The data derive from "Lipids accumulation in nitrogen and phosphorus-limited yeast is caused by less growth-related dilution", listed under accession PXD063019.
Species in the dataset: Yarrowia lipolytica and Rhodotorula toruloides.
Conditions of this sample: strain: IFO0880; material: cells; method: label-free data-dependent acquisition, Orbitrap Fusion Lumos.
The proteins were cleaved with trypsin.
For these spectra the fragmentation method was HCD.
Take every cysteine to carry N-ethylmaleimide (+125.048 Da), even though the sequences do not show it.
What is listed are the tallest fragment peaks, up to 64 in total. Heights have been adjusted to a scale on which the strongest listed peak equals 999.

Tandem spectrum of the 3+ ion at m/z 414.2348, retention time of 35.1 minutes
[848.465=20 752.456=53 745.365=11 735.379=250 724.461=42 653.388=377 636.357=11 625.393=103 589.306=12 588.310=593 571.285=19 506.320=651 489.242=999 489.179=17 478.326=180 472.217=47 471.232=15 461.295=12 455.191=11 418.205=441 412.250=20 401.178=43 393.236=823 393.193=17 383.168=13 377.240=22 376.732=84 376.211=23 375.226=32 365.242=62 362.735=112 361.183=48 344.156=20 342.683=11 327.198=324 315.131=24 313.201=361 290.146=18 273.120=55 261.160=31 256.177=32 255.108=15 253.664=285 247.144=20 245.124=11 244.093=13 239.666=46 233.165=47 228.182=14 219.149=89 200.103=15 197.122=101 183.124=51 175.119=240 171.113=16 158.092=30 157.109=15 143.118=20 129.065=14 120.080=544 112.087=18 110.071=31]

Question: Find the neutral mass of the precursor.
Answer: A neutral mass of 1239.683 Da follows from (m/z − 1.00728) × 3.

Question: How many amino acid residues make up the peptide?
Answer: 11 residues long.

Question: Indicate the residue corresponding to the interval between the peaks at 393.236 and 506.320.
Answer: Observed difference: 113.084. Matching residue: leucine or isoleucine (L/I). Residue mass: 113.084.

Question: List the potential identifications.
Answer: RVHLFVAGADR - 99%

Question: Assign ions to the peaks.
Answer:
- 175.119: y(1)
- 290.146: y(2)
- 361.183: y(3)
- 418.205: y(4)
- 489.242: y(5)
- 245.124: y(5)^2+
- 588.310: y(6)
- 735.379: y(7)
- 848.465: y(8)
- 256.177: b(2)
- 393.236: b(3)
- 197.122: b(3)^2+
- 506.320: b(4)
- 253.664: b(4)^2+
- 653.388: b(5)
- 327.198: b(5)^2+
- 752.456: b(6)
- 376.732: b(6)^2+
- 412.250: b(7)^2+
- 157.109: y(1)-H2O
- 158.092: y(1)-NH3
- 273.120: y(2)-NH3
- 344.156: y(3)-NH3
- 401.178: y(4)-NH3
- 471.232: y(5)-H2O
- 472.217: y(5)-NH3
- 571.285: y(6)-NH3
- 120.080: b(2)-NH3^2+
- 375.226: b(3)-H2O
- 376.211: b(3)-NH3
- 636.357: b(5)-NH3
- 228.182: a(2)
- 365.242: a(3)
- 478.326: a(4)
- 625.393: a(5)
- 724.461: a(6)
- 129.065: int AG
- 143.118: int VA-CO
- 171.113: int VA
- 200.103: int AGA
- 219.149: int FV-CO
- 233.165: int LF-CO
- 244.093: int GAD
- 247.144: int FV
- 261.160: int LF
- 315.131: int AGAD
- 110.071: Imm-H
- 112.087: Imm-R-NH3